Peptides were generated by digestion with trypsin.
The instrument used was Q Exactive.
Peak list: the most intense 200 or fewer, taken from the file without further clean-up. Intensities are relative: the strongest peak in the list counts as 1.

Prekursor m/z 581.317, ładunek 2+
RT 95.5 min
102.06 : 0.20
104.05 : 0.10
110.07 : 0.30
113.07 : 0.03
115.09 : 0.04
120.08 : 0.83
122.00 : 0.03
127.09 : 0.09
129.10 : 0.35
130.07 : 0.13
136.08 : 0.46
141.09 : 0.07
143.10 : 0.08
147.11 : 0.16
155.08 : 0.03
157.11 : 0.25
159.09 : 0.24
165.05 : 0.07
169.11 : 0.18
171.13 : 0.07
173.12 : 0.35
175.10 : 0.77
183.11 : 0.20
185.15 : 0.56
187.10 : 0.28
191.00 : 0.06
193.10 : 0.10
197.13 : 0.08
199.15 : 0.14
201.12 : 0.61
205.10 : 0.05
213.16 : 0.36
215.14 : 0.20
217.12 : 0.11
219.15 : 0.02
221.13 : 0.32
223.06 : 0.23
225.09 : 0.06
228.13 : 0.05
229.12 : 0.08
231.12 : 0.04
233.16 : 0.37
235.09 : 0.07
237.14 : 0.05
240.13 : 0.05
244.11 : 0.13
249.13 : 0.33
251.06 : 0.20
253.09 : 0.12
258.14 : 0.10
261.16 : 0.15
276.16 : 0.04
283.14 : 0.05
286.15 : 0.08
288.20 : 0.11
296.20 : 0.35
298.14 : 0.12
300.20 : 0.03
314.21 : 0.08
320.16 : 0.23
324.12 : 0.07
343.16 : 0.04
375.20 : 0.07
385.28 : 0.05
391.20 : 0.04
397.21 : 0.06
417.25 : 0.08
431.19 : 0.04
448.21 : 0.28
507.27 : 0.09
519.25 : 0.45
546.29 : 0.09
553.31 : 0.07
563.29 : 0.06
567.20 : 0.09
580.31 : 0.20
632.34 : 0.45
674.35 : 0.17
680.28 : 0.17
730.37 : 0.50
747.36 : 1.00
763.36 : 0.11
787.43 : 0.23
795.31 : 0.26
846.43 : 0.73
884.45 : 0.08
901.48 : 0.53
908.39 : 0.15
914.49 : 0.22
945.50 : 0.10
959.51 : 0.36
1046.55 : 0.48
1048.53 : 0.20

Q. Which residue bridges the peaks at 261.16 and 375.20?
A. Subtraction gives 114.04, which matches the residue mass of asparagine (N) (114.04).

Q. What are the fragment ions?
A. imm E 102.06; imm F 120.08; a2 233.16; b2 261.16; y2 288.20; b3 375.20; y3 417.25; y4 546.29; y5 674.35; y6 787.43; y7-NH3 884.45; y7 901.48

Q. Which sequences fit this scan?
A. IFNLQEEIR
Match probability: 99%

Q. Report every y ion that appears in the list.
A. y2, y3, y4, y5, y6 and y7.

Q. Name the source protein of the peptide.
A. Caspase recruitment domain-containing protein 11 (CARD11, A0A8V0Z051), residues 384 to 392; the same sequence is also encoded elsewhere (other genes: 1).

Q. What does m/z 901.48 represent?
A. m/z 901.48: y7, the last 7 residues (NLQEEIR), charge 1+.